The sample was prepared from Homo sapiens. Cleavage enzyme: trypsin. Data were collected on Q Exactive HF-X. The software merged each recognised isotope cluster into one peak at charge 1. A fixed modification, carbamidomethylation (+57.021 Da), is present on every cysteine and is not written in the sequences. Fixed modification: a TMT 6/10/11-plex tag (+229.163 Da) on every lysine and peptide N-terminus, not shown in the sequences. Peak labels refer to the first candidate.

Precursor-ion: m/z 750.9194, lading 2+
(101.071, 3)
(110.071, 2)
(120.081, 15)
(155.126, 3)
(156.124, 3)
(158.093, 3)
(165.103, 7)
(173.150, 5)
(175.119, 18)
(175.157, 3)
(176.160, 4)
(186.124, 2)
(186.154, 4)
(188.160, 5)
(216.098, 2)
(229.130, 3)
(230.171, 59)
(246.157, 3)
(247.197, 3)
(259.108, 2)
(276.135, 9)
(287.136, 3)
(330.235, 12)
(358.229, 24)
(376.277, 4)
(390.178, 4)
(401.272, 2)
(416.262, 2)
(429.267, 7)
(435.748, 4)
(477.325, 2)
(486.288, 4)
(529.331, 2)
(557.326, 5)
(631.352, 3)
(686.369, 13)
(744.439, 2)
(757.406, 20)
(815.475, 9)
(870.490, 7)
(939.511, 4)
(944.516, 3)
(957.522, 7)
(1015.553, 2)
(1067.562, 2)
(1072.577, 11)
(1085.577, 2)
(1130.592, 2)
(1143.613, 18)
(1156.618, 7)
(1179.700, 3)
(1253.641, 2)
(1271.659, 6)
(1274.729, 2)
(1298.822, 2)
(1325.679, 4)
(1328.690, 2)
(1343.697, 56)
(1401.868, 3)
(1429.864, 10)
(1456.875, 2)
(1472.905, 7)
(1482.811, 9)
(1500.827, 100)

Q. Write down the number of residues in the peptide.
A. Its length is 13 residues.

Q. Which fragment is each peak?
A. 175.119 y1, 246.157 y2, 416.262 y4, 631.352 y6, 744.439 y7, 815.475 y8, 944.516 y9, 1015.553 y10, 1072.577 y11, 1143.613 y12, 358.229 b1, 429.267 b2, 486.288 b3, 557.326 b4, 686.369 b5, 757.406 b6, 870.490 b7, 957.522 b8, 1085.577 b9, 1156.618 b10, 158.093 y1-17, 229.130 y2-17, 939.511 b8-18, 1067.562 b9-18, 330.235 a1, 401.272 a2, 529.331 a4, 1500.827 prec, 287.136 internal-SQA, 101.071 imm(Q), 230.171 intact tag

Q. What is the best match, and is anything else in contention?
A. QAGAEALSQAVAR 99%

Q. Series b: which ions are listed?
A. b1, b2, b3, b4, b5, b6, b7, b8, b9 and b10.

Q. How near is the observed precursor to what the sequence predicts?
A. Calculated m/z 750.9202 implies an error of -1.1 ppm.

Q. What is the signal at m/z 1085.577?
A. The peak at m/z 1085.577 belongs to b9, i.e. the first 9 residues (QAGAEALSQ), charge 1+.